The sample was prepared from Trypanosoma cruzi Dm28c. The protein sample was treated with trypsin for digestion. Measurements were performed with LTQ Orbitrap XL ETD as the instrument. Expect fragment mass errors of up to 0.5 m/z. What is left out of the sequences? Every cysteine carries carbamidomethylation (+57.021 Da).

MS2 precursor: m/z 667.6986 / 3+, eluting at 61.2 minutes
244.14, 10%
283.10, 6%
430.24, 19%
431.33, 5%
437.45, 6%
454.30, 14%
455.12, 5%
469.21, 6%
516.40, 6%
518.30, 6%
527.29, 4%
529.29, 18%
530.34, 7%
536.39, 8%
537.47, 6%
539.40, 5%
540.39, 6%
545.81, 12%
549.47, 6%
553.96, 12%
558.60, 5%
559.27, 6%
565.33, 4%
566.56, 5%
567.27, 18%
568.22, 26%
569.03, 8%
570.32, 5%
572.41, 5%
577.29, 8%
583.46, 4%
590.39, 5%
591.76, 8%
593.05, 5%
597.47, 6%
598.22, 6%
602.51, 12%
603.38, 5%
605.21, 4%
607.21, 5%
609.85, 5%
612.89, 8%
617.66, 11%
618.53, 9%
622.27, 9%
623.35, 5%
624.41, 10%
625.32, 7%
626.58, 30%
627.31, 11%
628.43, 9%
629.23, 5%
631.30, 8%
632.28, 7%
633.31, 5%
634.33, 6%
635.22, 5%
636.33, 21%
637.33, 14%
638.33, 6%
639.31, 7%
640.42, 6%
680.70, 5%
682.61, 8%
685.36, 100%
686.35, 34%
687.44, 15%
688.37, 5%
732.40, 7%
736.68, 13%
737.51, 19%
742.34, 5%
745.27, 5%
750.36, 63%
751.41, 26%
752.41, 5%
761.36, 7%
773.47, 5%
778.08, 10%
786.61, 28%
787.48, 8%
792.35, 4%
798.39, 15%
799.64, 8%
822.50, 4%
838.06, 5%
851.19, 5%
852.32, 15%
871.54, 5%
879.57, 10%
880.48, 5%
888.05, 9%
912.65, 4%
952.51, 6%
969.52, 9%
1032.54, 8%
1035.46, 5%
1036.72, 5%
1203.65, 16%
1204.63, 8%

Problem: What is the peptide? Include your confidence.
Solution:
1) LPAPEELPGQGNIGVVWPK: 99%

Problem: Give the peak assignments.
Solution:
| m/z | ion |
|---|---|
| 244.14 | y2 |
| 430.24 | y3 |
| 431.33 | y3 isotope |
| 529.29 | y4 |
| 530.34 | y4 isotope |
| 536.39 | b11-H2O++ |
| 549.47 | y10++ |
| 602.51 | b12++ |
| 626.58 | y12++ |
| 685.36 | y6 |
| 686.35 | y6 isotope |
| 732.40 | b7-H2O |
| 750.36 | b7 |
| 751.41 | b7 isotope |
| 786.61 | b16++ |
| 798.39 | y7 |
| 879.57 | b17++ |
| 912.65 | y8 |
| 969.52 | y9 |
| 1032.54 | b10 |
| 1203.65 | b12 |
| 1204.63 | b12 isotope |

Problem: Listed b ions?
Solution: b7, b10, b12, b16 and b17.

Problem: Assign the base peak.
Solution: m/z 685.36 corresponds to y6, i.e. the last 6 residues (GVVWPK), charge 1+.

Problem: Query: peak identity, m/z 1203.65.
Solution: The peak at m/z 1203.65 belongs to b12, i.e. the first 12 residues (LPAPEELPGQGN), charge 1+.